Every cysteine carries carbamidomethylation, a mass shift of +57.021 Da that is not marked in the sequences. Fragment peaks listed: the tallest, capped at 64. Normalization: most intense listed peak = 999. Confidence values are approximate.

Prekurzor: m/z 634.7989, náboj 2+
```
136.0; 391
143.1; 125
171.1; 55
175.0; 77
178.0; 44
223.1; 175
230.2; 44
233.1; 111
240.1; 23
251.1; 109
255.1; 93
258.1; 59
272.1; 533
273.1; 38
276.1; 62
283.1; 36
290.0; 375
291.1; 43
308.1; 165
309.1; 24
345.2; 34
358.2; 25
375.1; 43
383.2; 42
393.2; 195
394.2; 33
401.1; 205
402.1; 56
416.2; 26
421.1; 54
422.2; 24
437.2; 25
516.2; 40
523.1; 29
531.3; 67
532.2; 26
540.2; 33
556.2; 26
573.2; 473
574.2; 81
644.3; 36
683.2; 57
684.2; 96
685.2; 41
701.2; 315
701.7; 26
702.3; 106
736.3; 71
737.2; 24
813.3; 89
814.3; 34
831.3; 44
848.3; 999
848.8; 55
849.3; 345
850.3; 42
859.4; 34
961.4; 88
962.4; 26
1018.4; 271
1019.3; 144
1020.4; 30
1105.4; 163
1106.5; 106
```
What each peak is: y1 +R = 175.0, y2 +P = 272.1, y3 +E = 401.1, y4 +D = 516.2, y5 +G = 573.2, y6 +Q = 701.2, y7 +F = 848.3, y8 +I = 961.4, y9 +G = 1018.4, y10 +S = 1105.4, b2 +YS = 251.1, b3 +G = 308.1, b4 +I = 421.1, y2-NH3 = 255.1, y3-H2O = 383.2, y5-NH3 = 556.2, y6-H2O = 683.2, y6-NH3 = 684.2, y7-NH3 = 831.3, b2-H2O = 233.1, b3-H2O = 290.0, b7-NH3 = 736.3, a2 = 223.1, a4 = 393.2, a5 = 540.2, y3 M+1 = 402.1, y5 M+1 = 574.2, y6-NH3 M+1 = 685.2, b7-NH3 M+1 = 737.2, y8 M+1 = 962.4, y9 M+1 = 1019.3, y10 M+1 = 1106.5
Rank 1: YSGIFQGDEPR 0.99
Modified residues: none
Precursor mass error: -0.1 ppm
Intensity explained: 72%
Cleavages seen: 10 of 10
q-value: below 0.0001
Protein: YcaO domain-containing protein (Tery_2355, Q112J9)
Residues: 422-432
Neutral mass: 1267.583 Da
Order not fixed by the main ion series: none

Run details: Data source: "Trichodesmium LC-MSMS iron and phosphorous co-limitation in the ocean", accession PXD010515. Sample species: Trichodesmium erythraeum IMS101. Conditions of this sample: strain: IMS101. Proteolysis was carried out with trypsin. Note that the instrument was Orbitrap Fusion. Low-resolution MS/MS; allow 0.5 m/z on fragment masses.